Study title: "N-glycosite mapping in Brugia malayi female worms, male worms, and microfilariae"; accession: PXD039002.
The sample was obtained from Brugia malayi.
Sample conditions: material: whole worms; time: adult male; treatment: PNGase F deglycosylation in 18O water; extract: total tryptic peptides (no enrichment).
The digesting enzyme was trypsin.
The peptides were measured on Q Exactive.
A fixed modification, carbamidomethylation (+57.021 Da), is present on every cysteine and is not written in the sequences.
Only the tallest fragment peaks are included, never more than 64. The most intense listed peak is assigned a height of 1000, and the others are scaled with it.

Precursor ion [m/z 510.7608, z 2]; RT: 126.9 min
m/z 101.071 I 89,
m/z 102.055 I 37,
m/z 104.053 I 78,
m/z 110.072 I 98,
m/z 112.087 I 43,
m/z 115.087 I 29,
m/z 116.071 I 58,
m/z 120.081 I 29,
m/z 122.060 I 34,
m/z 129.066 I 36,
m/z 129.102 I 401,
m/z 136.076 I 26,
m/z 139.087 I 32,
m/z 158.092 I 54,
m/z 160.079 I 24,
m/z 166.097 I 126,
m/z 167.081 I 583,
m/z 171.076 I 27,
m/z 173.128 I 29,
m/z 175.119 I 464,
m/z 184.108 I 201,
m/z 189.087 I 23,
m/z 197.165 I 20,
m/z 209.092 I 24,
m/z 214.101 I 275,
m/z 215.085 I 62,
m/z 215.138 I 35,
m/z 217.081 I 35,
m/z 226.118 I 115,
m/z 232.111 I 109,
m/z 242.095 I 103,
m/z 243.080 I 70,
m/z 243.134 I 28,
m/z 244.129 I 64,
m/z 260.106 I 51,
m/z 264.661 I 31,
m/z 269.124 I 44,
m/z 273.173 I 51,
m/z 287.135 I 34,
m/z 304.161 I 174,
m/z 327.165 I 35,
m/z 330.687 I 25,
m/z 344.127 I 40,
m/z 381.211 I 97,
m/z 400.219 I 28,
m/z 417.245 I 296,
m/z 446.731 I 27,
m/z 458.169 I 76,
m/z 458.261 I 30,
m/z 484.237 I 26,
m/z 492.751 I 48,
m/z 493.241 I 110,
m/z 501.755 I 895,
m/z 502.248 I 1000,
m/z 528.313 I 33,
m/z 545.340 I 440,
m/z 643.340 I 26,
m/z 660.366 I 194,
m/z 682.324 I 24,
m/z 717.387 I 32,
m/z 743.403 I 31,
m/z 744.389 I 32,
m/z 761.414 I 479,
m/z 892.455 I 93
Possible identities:
  QMTDKLER - high
PTMs: none
Formula: C41H73N13O15S
Calculated monoisotopic mass: 1019.5070 Da
Explained intensity: 68%
Backbone bonds with an ion: 7 of 7
Measured neutral mass: 1019.507 Da
Stretches of unproven order: none
Ions assigned: 101.07 -> a1; 102.06 -> imm(E); 104.05 -> imm(M); 112.09 -> imm(R-NH3); 158.09 -> y1-NH3; 175.12 -> y1; 189.09 -> int TD-CO; 215.14 -> int LE-CO; 217.08 -> int TD; 232.11 -> a2; 242.10 -> b2-H2O; 243.08 -> b2-NH3; 243.13 -> int LE; 244.13 -> int DK; 260.11 -> b2; 264.66 -> y4-NH3 2+; 273.17 -> y4 2+; 287.14 -> y2-NH3; 304.16 -> y2; 330.69 -> y5 2+; 344.13 -> b3-NH3; 381.21 -> y6 2+; 400.22 -> y3-NH3; 417.25 -> y3; 446.73 -> y7 2+; 458.17 -> b4-H2O; 458.26 -> int TDKL; 501.76 -> precursor-H2O 2+; 502.25 -> precursor-NH3 2+; 528.31 -> y4-NH3; 545.34 -> y4; 643.34 -> y5-NH3; 660.37 -> y5; 743.40 -> y6-H2O; 744.39 -> y6-NH3; 761.41 -> y6; 892.46 -> y7